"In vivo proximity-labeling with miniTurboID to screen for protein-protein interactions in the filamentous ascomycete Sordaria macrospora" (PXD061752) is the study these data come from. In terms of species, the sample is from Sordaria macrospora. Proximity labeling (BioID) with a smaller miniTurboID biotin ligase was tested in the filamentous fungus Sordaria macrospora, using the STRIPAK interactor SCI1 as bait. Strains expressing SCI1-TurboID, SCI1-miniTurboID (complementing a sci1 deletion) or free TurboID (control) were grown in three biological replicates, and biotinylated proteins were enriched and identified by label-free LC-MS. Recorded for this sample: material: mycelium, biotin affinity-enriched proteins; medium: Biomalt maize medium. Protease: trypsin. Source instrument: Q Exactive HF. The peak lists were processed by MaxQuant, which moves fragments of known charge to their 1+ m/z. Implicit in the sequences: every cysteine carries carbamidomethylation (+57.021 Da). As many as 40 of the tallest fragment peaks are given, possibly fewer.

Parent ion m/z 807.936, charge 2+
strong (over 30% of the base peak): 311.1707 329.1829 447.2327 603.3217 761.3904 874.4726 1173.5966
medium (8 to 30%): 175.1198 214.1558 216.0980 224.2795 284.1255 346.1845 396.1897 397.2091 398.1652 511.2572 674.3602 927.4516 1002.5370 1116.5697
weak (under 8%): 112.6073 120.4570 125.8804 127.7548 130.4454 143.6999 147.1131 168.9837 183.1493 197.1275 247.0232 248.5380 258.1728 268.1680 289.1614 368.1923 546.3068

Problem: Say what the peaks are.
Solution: 175.12 is y1, 216.10 is int SQ, 289.16 is y3, 311.17 is b3-H2O, 329.18 is b3, 346.18 is y4, 447.23 is y5, 546.31 is y6, 603.32 is y7, 674.36 is y8, 761.39 is y9, 874.47 is y10, 1002.54 is y11, 1116.57 is y12, 1173.60 is y13

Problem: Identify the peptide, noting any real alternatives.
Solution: LSQIGNQISAGVTGGGR [0.90]

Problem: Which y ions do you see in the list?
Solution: y1, y3, y4, y5, y6, y7, y8, y9, y10, y11, y12 and y13.